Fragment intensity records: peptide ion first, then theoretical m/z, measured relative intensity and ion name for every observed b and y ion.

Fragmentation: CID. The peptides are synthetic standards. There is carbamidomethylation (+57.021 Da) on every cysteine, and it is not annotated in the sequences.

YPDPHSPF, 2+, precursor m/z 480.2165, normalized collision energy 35
picco 166.086: 3 y1
picco 244.119: 3 y4 2+
picco 261.123: 16 b2
picco 263.139: 56 y2
picco 292.645: 1 y5 2+
picco 305.635: 2 b5 2+
picco 349.151: 2 b6 2+
picco 350.171: 32 y3
picco 376.150: 45 b3
picco 397.677: 13 b7 2+
picco 398.685: 100 y7 2+
picco 473.203: 3 b4
picco 487.230: 5 y4
picco 584.283: 44 y5
picco 610.262: 30 b5
picco 697.294: 34 b6
picco 699.310: 21 y6
picco 796.362: 20 y7

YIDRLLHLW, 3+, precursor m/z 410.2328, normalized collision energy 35
picco 205.097: 13 y1
picco 228.124: 3 y3 2+
picco 277.155: 11 b2
picco 318.181: 11 y2
picco 331.187: 2 b5 2+
picco 387.729: 3 b6 2+
picco 392.182: 20 b3
picco 419.258: 3 y6 2+
picco 455.240: 1 y3
picco 456.259: 25 b7 2+
picco 476.772: 100 y7 2+
picco 512.801: 25 b8 2+
picco 533.314: 67 y8 2+
picco 568.324: 1 y4
picco 911.510: 1 b7

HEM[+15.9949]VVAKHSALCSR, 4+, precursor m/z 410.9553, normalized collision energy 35
picco 131.579: 4 y2 2+
picco 175.119: 4 y1
picco 207.576: 2 b3 2+
picco 211.594: 13 y3 2+
picco 257.110: 5 b4 2+
picco 262.151: 21 y2
picco 267.109: 6 b2
picco 268.136: 24 y4 2+
picco 277.469: 2 y7 3+
picco 303.655: 2 y5 2+
picco 306.644: 14 b5 2+
picco 316.829: 6 b8 3+
picco 342.163: 6 b6 2+
picco 343.847: 3 y9 3+
picco 345.840: 27 b9 3+
picco 347.171: 10 y6 2+
picco 369.519: 34 b10 3+
picco 376.870: 10 y10 3+
picco 406.210: 3 b7 2+
picco 407.213: 1 b11 3+
picco 414.144: 5 b3
picco 415.701: 12 y7 2+
picco 422.182: 100 y3
picco 458.904: 4 y12 3+
picco 460.557: 6 b12 3+
picco 474.740: 21 b8 2+
picco 479.748: 6 y8 2+
picco 489.567: 5 b13 3+
picco 501.918: 6 y13 3+
picco 513.213: 65 b4
picco 515.267: 84 y9 2+
picco 518.256: 25 b9 2+
picco 535.266: 88 y4
picco 553.774: 66 b10 2+
picco 564.801: 22 y10 2+
picco 606.303: 8 y5
picco 610.316: 8 b11 2+
picco 612.281: 5 b5
picco 614.335: 1 y11 2+
picco 683.318: 3 b6
picco 693.335: 6 y6
picco 811.413: 3 b7
picco 830.394: 4 y7

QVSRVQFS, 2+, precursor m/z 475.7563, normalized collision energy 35
picco 228.134: 17 b2
picco 253.118: 83 y2
picco 362.193: 100 y6 2+
picco 381.177: 8 y3
picco 423.235: 42 b7 2+
picco 698.394: 25 b6
picco 723.378: 33 y6

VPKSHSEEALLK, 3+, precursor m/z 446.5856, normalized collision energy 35
picco 147.113: 3 y1
picco 187.144: 1 y3 2+
picco 197.128: 4 b2
picco 260.197: 4 y2
picco 275.161: 3 b5 2+
picco 318.677: 3 b6 2+
picco 325.223: 1 b3
picco 373.281: 2 y3
picco 383.198: 3 b7 2+
picco 395.221: 6 y7 2+
picco 483.238: 5 b9 2+
picco 507.267: 4 y9 2+
picco 539.780: 11 b10 2+
picco 549.314: 5 b5
picco 571.314: 28 y10 2+
picco 573.361: 9 y5
picco 596.322: 14 b11 2+
picco 619.841: 100 y11 2+
picco 702.403: 3 y6
picco 789.435: 4 y7
picco 1013.526: 2 y9

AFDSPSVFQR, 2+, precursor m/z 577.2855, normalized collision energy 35
picco 175.119: 3 y1
picco 219.113: 20 b2
picco 303.178: 7 y2
picco 318.677: 1 y5 2+
picco 334.140: 17 b3
picco 367.203: 8 y6 2+
picco 410.719: 4 y7 2+
picco 421.172: 42 b4
picco 450.246: 33 y3
picco 468.233: 8 y8 2+
picco 518.225: 5 b5
picco 541.767: 8 y9 2+
picco 549.314: 14 y4
picco 605.257: 2 b6
picco 636.346: 8 y5
picco 704.325: 12 b7
picco 733.399: 100 y6
picco 820.431: 36 y7
picco 851.393: 4 b8
picco 935.458: 59 y8
picco 979.452: 6 b9